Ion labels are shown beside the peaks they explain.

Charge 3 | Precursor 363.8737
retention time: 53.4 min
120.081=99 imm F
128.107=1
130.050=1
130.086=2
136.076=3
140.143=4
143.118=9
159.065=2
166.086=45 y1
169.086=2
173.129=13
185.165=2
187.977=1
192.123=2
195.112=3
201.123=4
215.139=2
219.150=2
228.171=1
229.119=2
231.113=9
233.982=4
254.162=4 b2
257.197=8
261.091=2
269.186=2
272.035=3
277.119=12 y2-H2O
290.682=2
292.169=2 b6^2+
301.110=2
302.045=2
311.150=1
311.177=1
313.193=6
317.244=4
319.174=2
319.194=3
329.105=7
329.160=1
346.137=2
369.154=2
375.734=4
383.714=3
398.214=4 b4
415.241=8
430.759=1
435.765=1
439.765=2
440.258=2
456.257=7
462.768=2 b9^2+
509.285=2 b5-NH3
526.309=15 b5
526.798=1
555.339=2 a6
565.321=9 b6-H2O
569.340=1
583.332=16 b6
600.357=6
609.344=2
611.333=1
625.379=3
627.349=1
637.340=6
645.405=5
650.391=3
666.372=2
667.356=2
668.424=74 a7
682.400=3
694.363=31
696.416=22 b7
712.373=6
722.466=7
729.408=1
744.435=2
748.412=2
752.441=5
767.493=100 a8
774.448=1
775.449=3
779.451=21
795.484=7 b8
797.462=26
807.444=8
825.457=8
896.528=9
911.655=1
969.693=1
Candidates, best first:
* RPSGKGIVEF 0.99
PTMs: none; Chemical formula: C49H80N14O14; Precursor mass error: +1.3 ppm; Intensity explained: 56%; Cleavages seen: 7 of 9; Order not shown by the fragments: R1-P2, S3-G4

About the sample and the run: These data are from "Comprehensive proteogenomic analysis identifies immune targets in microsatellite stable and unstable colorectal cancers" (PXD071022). Organism of origin: Homo sapiens. Sample conditions: material: primary tumor tissue (colon); clinical group: gastrointestinal stromal tumor; extract: HLA class I peptides (W6/32 immunoprecipitation). The peptides were measured without protease digestion. Spectra from Orbitrap Ascend.